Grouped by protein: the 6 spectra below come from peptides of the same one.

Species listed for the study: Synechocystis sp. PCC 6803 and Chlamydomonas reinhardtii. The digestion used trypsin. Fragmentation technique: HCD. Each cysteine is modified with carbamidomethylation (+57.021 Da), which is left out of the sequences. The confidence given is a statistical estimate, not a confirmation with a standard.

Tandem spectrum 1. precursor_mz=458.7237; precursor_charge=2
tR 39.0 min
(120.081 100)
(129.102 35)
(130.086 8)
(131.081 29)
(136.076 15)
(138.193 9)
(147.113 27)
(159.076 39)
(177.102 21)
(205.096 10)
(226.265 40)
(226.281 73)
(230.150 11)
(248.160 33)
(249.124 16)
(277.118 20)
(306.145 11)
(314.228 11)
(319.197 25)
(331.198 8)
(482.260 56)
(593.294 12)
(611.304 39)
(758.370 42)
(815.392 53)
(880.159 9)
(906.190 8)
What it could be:
* TGFEYATK: high, 99%
Matched peaks:
m/z 120.081: imm F
m/z 129.102: y(1)-H2O+
m/z 130.086: y(1)-NH3+
m/z 131.081: a(2)+
m/z 136.076: imm Y
m/z 147.113: y(1)+
m/z 159.076: b(2)+
m/z 177.102: internal-GF-CO
m/z 205.096: internal-GF
m/z 230.150: y(2)-H2O+
m/z 248.160: y(2)+
m/z 249.124: internal-FE-CO
m/z 277.118: internal-FE
m/z 306.145: b(3)+
m/z 319.197: y(3)+
m/z 482.260: y(4)+
m/z 593.294: y(5)-H2O+
m/z 611.304: y(5)+
m/z 758.370: y(6)+
m/z 815.392: y(7)+

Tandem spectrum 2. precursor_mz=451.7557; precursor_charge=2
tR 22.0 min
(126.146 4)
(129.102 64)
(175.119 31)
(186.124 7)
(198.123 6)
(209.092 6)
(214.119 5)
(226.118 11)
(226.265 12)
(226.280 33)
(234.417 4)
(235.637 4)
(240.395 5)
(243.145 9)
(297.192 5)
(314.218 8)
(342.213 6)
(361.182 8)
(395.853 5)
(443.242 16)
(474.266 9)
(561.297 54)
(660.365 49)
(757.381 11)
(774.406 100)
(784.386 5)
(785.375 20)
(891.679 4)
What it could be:
* KNVSLADR: high, 99%
Matched peaks:
m/z 175.119: y(1)+
m/z 186.124: internal-NV-CO
m/z 214.119: internal-NV
m/z 226.118: b(2)-NH3+
m/z 243.145: b(2)+
m/z 314.218: a(3)+
m/z 342.213: b(3)+
m/z 361.182: y(3)+
m/z 443.242: prec-NH3++
m/z 474.266: y(4)+
m/z 561.297: y(5)+
m/z 660.365: y(6)+
m/z 757.381: y(7)-NH3+
m/z 774.406: y(7)+

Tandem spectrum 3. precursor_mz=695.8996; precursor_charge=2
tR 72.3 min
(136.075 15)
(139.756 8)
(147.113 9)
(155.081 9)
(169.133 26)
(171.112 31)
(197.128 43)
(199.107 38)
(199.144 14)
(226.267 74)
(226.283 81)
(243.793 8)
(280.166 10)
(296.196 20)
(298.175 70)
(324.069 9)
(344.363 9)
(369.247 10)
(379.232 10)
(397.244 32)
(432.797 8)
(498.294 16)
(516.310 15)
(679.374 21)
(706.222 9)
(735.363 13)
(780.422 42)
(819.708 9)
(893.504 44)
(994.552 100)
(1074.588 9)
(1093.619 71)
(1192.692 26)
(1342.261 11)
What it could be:
* TPVVTLTYQQLK: high, 99%
Matched peaks:
m/z 136.075: imm Y
m/z 147.113: y(1)+
m/z 169.133: internal-PV-CO
m/z 171.112: a(2)+
m/z 197.128: internal-PV
m/z 199.107: b(2)+
m/z 199.144: internal-VV
m/z 280.166: b(3)-H2O+
m/z 296.196: internal-PVV
m/z 298.175: b(3)+
m/z 369.247: a(4)+
m/z 379.232: b(4)-H2O+
m/z 397.244: b(4)+
m/z 498.294: b(5)+
m/z 516.310: y(4)+
m/z 679.374: y(5)+
m/z 780.422: y(6)+
m/z 893.504: y(7)+
m/z 994.552: y(8)+
m/z 1093.619: y(9)+
m/z 1192.692: y(10)+

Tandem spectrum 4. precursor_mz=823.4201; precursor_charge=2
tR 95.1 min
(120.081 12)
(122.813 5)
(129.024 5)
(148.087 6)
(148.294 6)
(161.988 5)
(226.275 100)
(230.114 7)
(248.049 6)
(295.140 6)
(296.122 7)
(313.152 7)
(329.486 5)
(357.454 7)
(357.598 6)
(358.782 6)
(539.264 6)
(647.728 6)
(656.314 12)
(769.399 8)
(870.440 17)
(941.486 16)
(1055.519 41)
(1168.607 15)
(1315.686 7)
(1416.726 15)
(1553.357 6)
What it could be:
* QTTFLNATIYNFGR: high, 99%
Matched peaks:
m/z 120.081: imm F
m/z 230.114: b(2)+
m/z 313.152: b(3)-H2O+
m/z 656.314: y(5)+
m/z 769.399: y(6)+
m/z 870.440: y(7)+
m/z 941.486: y(8)+
m/z 1055.519: y(9)+
m/z 1168.607: y(10)+
m/z 1315.686: y(11)+
m/z 1416.726: y(12)+

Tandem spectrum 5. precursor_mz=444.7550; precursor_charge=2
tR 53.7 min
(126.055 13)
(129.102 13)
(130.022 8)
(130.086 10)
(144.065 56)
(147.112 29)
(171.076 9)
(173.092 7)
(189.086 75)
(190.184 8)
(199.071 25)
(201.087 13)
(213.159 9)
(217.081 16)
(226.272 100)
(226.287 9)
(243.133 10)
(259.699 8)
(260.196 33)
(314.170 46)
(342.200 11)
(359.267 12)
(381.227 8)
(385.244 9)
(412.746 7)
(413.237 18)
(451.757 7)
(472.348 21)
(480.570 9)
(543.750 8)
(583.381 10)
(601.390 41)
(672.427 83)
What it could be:
* DTAELVIK: high, 99%
Matched peaks:
m/z 129.102: y(1)-H2O+
m/z 130.086: y(1)-NH3+
m/z 147.112: y(1)+
m/z 173.092: internal-TA
m/z 189.086: a(2)+
m/z 199.071: b(2)-H2O+
m/z 201.087: internal-AE
m/z 213.159: internal-LV
m/z 217.081: b(2)+
m/z 243.133: internal-EL
m/z 260.196: y(2)+
m/z 314.170: internal-AEL
m/z 342.200: internal-ELV
m/z 359.267: y(3)+
m/z 413.237: internal-AELV
m/z 472.348: y(4)+
m/z 583.381: y(5)-H2O+
m/z 601.390: y(5)+
m/z 672.427: y(6)+

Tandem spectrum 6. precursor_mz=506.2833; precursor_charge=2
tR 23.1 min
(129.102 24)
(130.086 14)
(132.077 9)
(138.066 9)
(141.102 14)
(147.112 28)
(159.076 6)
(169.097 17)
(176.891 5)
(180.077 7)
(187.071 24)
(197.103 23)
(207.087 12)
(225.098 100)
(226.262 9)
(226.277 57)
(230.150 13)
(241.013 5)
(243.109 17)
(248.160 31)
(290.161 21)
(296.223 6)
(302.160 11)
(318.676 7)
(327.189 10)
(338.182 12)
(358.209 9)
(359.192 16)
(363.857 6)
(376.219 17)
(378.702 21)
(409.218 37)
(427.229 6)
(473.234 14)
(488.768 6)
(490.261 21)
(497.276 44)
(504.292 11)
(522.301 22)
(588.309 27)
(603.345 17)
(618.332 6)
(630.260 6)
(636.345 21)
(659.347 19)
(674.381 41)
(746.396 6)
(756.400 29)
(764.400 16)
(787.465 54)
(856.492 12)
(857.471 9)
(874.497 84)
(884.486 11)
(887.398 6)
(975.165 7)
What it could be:
* HSIALNQTK: high, 99%
Matched peaks:
m/z 129.102: y(1)-H2O+
m/z 130.086: y(1)-NH3+
m/z 147.112: y(1)+
m/z 197.103: a(2)+
m/z 207.087: b(2)-H2O+
m/z 225.098: b(2)+
m/z 230.150: y(2)-H2O+
m/z 243.109: internal-NQ
m/z 248.160: y(2)+
m/z 318.676: b(6)++
m/z 338.182: b(3)+
m/z 358.209: y(3)-H2O+
m/z 359.192: y(3)-NH3+
m/z 376.219: y(3)+
m/z 409.218: b(4)+
m/z 427.229: internal-ALNQ
m/z 473.234: y(4)-NH3+
m/z 490.261: y(4)+
m/z 497.276: prec-H2O++
m/z 504.292: b(5)-H2O+
m/z 522.301: b(5)+
m/z 603.345: y(5)+
m/z 618.332: b(6)-H2O+
m/z 636.345: b(6)+
m/z 674.381: y(6)+
m/z 746.396: b(7)-H2O+
m/z 764.400: b(7)+
m/z 787.465: y(7)+
m/z 856.492: y(8)-H2O+
m/z 857.471: y(8)-NH3+
m/z 874.497: y(8)+

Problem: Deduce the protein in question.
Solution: DNA-directed RNA polymerase subunit beta'' (rpoC2, Q7PCJ6, Chlamydomonas reinhardtii).